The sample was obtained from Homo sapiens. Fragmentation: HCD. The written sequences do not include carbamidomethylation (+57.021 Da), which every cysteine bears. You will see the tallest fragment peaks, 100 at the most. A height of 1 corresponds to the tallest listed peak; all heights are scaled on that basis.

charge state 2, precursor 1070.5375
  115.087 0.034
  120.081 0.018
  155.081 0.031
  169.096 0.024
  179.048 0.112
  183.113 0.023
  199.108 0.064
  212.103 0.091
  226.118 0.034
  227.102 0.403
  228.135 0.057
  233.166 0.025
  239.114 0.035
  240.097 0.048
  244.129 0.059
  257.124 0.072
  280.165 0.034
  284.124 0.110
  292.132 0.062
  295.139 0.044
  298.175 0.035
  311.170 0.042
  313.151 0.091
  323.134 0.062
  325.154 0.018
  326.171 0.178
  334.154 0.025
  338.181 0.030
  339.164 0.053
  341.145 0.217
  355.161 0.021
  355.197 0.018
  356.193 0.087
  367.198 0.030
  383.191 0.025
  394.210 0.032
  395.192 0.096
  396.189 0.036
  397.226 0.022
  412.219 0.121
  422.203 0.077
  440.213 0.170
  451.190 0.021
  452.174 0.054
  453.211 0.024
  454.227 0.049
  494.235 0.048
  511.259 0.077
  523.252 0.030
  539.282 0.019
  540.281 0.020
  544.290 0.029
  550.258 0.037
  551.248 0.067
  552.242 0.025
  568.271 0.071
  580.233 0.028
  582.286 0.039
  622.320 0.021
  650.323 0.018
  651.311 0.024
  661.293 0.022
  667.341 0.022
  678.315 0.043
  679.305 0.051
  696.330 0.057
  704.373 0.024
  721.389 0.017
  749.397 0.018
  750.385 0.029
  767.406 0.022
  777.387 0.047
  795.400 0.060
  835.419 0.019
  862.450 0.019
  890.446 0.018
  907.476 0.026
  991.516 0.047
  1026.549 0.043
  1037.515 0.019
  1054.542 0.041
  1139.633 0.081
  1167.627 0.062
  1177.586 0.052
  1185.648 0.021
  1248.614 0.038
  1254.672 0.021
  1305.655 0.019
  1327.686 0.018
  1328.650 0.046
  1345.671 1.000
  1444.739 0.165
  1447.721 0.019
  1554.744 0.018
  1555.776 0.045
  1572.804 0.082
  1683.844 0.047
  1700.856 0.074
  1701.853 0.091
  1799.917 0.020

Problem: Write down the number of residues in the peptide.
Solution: The peptide is 19 residues long.

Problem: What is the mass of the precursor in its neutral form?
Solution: Take the m/z, subtract 1.00728, multiply what remains by 2, and you get 2139.060 Da.

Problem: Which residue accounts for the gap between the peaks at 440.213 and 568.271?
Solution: The distance between the peaks is 128.058, which fits the residue mass of glutamine (Q), 128.059.

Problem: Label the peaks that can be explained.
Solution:
ion	m/z
y1	179.048
y2	292.132
y6	835.419
y7	991.516
y9	1177.586
y10	1248.614
y11	1345.671
y12	1444.739
y13	1572.804
y14	1700.856
y15	1799.917
b3	212.103
b4	341.145
b5	440.213
b6	568.271
b7	696.330
b8	795.400
b13	1305.655
y11-NH3	1328.650
y13-NH3	1555.776
b4-H2O	323.134
b5-H2O	422.203
b6-H2O	550.258
b6-NH3	551.248
b7-H2O	678.315
b7-NH3	679.305
b8-H2O	777.387
b15-H2O^2+	749.397
b16-H2O	1683.844
a4	313.151
a5	412.219
a6	540.281
a8	767.406
internal GP	155.081
internal PA	169.096
internal PE-CO	199.108
internal PAG	226.118
internal PE	227.102
internal VQ	228.135
internal QQ	257.124
internal GPE	284.124
internal PEV	326.171
internal WF	334.154
internal PAGE	355.161
internal VQQ	356.193
internal GPEV	383.191
internal PLW	397.226
internal PEVQ	454.227
internal PAGER	511.259
internal PLWF	544.290
internal PEVQQ	582.286
F immonium	120.081
y14 M+1	1701.853

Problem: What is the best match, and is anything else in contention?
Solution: {"GGPEVQQVPAGERPLWFIC": 0.99}